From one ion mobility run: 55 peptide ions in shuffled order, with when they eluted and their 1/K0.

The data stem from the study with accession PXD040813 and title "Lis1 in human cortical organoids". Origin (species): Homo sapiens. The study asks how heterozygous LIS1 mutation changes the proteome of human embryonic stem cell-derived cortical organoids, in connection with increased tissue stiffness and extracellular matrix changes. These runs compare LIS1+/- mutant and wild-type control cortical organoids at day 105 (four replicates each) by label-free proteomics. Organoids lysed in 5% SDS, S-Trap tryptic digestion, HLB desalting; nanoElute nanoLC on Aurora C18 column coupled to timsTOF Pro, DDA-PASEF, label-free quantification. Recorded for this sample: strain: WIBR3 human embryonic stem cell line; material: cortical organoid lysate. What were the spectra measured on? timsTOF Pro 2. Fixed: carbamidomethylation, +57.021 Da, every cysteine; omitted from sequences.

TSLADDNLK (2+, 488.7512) RT 17.4 min; 1/K0 = 0.800
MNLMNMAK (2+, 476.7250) RT 36.9 min; 1/K0 = 0.795
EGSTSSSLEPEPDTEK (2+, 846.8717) RT 19.8 min; 1/K0 = 1.002
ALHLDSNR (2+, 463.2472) RT 7.8 min; 1/K0 = 0.805
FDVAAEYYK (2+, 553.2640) RT 39.8 min; 1/K0 = 0.860
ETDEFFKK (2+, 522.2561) RT 16.3 min; 1/K0 = 0.824
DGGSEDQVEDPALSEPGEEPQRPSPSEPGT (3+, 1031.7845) RT 46.7 min; 1/K0 = 0.955
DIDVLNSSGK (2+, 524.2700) RT 31.9 min; 1/K0 = 0.809
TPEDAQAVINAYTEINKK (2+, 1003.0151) RT 52.6 min; 1/K0 = 1.218
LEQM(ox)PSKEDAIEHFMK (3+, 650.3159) RT 35.4 min; 1/K0 = 0.889
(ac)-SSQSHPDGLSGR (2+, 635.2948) RT 10.7 min; 1/K0 = 0.894
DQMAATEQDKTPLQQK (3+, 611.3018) RT 21.2 min; 1/K0 = 0.801
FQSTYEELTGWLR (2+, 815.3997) RT 71.3 min; 1/K0 = 1.001
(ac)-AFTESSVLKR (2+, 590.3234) RT 25.2 min; 1/K0 = 0.887
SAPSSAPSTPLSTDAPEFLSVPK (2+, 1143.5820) RT 64.2 min; 1/K0 = 1.188
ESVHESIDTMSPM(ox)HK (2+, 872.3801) RT 17.4 min; 1/K0 = 1.037
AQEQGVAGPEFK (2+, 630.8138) RT 22.2 min; 1/K0 = 0.885
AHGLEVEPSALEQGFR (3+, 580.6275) RT 50.5 min; 1/K0 = 0.794
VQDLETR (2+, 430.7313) RT 8.5 min; 1/K0 = 0.745
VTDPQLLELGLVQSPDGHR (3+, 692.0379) RT 60.1 min; 1/K0 = 0.930
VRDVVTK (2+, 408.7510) RT 3.9 min; 1/K0 = 0.726
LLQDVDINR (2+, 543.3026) RT 35.4 min; 1/K0 = 0.842
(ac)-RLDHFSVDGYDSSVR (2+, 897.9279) RT 48.0 min; 1/K0 = 1.068
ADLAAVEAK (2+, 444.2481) RT 17.9 min; 1/K0 = 0.753
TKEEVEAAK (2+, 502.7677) RT 0.0 min; 1/K0 = 0.789
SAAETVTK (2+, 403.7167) RT 2.5 min; 1/K0 = 0.698
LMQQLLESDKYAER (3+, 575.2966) RT 43.6 min; 1/K0 = 0.837
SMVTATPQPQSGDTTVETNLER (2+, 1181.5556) RT 43.3 min; 1/K0 = 1.156
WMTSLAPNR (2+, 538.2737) RT 37.2 min; 1/K0 = 0.821
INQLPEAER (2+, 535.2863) RT 18.3 min; 1/K0 = 0.818
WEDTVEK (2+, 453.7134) RT 14.1 min; 1/K0 = 0.794
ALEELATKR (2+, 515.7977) RT 14.7 min; 1/K0 = 0.857
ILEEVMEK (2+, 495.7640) RT 34.1 min; 1/K0 = 0.801
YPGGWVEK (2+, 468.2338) RT 25.9 min; 1/K0 = 0.777
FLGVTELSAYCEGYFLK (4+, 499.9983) RT 83.8 min; 1/K0 = 0.712
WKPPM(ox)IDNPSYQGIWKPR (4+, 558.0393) RT 57.8 min; 1/K0 = 0.814
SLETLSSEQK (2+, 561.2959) RT 17.1 min; 1/K0 = 0.851
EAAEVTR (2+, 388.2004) RT 2.6 min; 1/K0 = 0.718
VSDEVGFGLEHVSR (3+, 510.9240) RT 39.7 min; 1/K0 = 0.781
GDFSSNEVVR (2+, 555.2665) RT 22.0 min; 1/K0 = 0.858
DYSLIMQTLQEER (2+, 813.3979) RT 67.5 min; 1/K0 = 1.021
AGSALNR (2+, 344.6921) RT 0.1 min; 1/K0 = 0.678
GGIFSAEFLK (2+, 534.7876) RT 59.7 min; 1/K0 = 0.844
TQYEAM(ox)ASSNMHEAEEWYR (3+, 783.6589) RT 41.9 min; 1/K0 = 0.906
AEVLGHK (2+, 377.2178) RT 3.3 min; 1/K0 = 0.709
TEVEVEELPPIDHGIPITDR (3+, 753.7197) RT 60.5 min; 1/K0 = 0.879
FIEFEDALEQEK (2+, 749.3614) RT 58.4 min; 1/K0 = 0.974
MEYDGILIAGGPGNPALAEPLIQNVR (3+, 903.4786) RT 82.1 min; 1/K0 = 1.070
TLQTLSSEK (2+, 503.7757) RT 13.3 min; 1/K0 = 0.823
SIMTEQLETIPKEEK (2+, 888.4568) RT 42.6 min; 1/K0 = 1.125
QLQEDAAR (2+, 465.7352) RT 5.8 min; 1/K0 = 0.810
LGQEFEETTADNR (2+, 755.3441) RT 26.7 min; 1/K0 = 0.960
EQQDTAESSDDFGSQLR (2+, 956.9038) RT 32.9 min; 1/K0 = 1.060
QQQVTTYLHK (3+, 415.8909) RT 16.6 min; 1/K0 = 0.687
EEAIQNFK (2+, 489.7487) RT 19.4 min; 1/K0 = 0.788